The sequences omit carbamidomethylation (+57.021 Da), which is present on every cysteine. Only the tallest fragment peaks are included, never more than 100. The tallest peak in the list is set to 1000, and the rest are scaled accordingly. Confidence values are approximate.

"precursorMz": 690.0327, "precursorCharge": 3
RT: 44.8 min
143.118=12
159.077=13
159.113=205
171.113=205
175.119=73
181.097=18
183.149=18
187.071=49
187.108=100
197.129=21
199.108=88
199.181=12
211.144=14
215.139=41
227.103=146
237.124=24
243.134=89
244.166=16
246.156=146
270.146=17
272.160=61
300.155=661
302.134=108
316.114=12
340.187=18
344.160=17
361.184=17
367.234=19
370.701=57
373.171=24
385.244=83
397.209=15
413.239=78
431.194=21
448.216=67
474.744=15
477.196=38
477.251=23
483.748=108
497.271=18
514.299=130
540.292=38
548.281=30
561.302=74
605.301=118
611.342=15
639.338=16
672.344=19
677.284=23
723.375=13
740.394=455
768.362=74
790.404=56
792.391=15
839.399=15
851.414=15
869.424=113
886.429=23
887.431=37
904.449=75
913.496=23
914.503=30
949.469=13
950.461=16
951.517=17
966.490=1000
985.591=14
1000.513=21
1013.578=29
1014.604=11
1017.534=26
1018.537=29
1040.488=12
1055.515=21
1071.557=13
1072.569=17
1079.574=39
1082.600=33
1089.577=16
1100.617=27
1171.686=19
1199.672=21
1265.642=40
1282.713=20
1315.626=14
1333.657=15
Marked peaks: 175.119 y1 +R | 548.281 y6 | 605.301 y7 +G | 768.362 y8 +Y | 869.424 y9 +T | 1055.515 y11 +SV | 913.496 y18 2+ | 243.134 b2 +IE | 914.503 b8 | 1013.578 b9 +V | 1100.617 b10 +S | 1199.672 b11 +V | 851.414 y9-H2O | 950.461 y10-H2O | 1082.600 b10-H2O | 1282.713 b12-H2O | 215.139 a2 | 1171.686 a11
Possible sequences:
#1 IEALRPSFVSVTYGAGGSTR (prob. 90%)
Elemental formula: C91H146N26O29
Monoisotopic mass: 2067.0749 Da
Mass error: +0.7 ppm
Intensity explained: 14%
Bond coverage: 9 of 19
Protein: Methylenetetrahydrofolate reductase (metF, Q0RNS4)
Residues: 35-54
Organism: Frankia alni
Measured neutral mass: 2067.076 Da
Probably co-isolated: IGELPEPEPLER (2+, m/z 689.87): 171.113 b2 | 300.155 b3 | 413.239 b4 | 514.299 y4 | 639.338 b6 | 740.394 y6 | 966.490 y8 | 1079.574 y9 | 1265.642 y11

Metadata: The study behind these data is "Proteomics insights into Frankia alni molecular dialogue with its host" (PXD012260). The sample was prepared from Frankia alni ACN14a. Sample details: strain: ACN14a. Proteins were cut into peptides with trypsin. Mass spectrometer: Q Exactive.